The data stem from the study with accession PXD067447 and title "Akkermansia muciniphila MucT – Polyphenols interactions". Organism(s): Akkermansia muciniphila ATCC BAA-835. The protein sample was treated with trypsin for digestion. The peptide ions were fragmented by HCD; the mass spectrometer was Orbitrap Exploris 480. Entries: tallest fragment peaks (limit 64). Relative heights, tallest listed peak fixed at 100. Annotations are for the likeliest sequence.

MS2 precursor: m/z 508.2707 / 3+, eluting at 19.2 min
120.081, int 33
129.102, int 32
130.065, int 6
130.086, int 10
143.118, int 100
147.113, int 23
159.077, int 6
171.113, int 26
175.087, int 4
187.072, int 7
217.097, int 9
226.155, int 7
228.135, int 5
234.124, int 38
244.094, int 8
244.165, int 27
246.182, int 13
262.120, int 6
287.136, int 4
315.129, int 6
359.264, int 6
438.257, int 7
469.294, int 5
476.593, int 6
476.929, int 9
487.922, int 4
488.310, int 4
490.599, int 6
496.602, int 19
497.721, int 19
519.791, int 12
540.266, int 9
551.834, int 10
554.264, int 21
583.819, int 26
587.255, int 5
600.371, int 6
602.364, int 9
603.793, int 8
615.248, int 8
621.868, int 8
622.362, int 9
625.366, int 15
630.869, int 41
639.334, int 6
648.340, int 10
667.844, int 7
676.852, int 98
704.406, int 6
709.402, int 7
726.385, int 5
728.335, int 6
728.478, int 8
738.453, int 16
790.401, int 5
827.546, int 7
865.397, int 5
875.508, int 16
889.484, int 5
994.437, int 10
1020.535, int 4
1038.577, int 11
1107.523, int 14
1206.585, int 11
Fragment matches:
147.113: y1+
246.182: y2+
359.264: y3+
488.310: y4+
625.366: y5+
738.453: y6+
875.508: y7+
438.257: y7++
1038.577: y8+
519.791: y8++
583.819: y10++
648.340: y11++
676.852: y12++
726.385: y13++
171.113: b2+
228.135: b3+
129.102: y1-H2O+
130.086: y1-NH3+
639.334: y11-H2O++
667.844: y12-H2O++
143.118: a2+
159.077: internal GE-CO
187.072: internal GE
244.094: internal GEG
315.129: internal GEGA
Top candidate: AVGEGAYHLHELVK (0.99)
Mods: none
Calculated mass: 1521.7940 Da
Precursor error: -2.4 ppm
Matched intensity: 53%
Bond coverage: 12 of 13
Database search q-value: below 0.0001